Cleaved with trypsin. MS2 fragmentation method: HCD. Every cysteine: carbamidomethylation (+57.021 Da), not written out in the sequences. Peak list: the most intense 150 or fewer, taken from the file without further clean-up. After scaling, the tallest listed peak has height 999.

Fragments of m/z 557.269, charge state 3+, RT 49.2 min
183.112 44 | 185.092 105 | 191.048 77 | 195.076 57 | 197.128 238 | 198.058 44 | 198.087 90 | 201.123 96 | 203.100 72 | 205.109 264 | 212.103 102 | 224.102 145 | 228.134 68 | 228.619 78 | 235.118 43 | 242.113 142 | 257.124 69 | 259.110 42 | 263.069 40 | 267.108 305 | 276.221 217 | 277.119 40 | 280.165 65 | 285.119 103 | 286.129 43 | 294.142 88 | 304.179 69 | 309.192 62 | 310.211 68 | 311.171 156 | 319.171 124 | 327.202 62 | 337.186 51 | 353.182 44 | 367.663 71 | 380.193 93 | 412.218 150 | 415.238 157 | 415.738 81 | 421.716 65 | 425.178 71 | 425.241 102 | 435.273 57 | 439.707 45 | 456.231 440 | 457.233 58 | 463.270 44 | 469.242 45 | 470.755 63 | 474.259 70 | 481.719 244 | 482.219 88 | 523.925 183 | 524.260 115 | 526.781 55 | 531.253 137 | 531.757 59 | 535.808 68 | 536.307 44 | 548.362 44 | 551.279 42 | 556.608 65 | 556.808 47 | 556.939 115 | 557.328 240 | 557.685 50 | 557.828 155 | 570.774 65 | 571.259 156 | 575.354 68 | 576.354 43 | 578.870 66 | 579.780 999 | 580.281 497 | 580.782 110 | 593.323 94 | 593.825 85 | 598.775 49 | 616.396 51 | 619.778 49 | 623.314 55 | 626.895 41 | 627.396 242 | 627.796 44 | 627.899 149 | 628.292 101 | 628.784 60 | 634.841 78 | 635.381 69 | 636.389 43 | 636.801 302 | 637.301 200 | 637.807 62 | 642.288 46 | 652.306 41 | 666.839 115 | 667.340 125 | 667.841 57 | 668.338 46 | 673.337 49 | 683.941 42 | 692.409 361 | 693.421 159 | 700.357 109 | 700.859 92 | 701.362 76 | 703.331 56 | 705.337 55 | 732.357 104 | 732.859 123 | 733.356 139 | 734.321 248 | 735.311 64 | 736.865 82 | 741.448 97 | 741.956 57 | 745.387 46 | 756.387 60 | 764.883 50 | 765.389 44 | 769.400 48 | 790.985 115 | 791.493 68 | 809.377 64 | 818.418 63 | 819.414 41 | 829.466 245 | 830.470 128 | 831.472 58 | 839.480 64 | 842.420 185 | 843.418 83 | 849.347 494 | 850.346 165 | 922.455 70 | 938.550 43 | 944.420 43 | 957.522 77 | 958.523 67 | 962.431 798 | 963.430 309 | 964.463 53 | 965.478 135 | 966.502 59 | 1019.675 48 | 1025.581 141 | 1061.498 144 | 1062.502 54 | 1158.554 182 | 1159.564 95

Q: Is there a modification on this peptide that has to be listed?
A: Reportable modification: yes; carbamylation on the N-terminus.

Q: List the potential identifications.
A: {"[+43.0058]-GPSLNPVLDYDHGSR": "almost certain, 99%"}

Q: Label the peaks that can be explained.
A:
ion	m/z
y_10(2+)	579.78
y_8	962.43
y_10(2+) iso1	580.28
y_7	849.35
y_4	456.23
y_8 iso1	963.43
b_3-H2O	267.11
y_11(2+)	636.80
y_6	734.32
y_8(2+)	481.72
int PV	197.13
y_11(2+) iso1	637.30
y_14(3+)	523.93
y_10	1158.55
y_7 iso1	850.35
int NPV	311.17
y_5	571.26
int PSLN	412.22
y_9	1061.50
y_9(2+)	531.25
y_3	319.17
y_14(3+) iso1	524.26
y_10(2+) iso2	580.78
int PS	185.09
b_3	285.12
int NP	212.10
int PVLD	425.24
y_11-NH3(2+)	628.29
int SL	201.12
y_10 iso1	1159.56
b_4-H2O	380.19
b_2	198.09
y_8(2+) iso1	482.22
y_13(2+)	736.87
y_4(2+)	228.62
y_7(2+)	425.18
y_6(2+)	367.66
a_3	257.12
int LN	228.13
int PVL	310.21
y_10-H2O(2+)	570.77
y_11(2+) iso2	637.81
y_9(2+) iso1	531.76
y_4 iso1	457.23
int PVLDYD	703.33
y_9 iso1	1062.50
y_11-H2O(2+)	627.80
int SL-H2O	183.11
y_5(2+)	286.13
y_8-H2O	944.42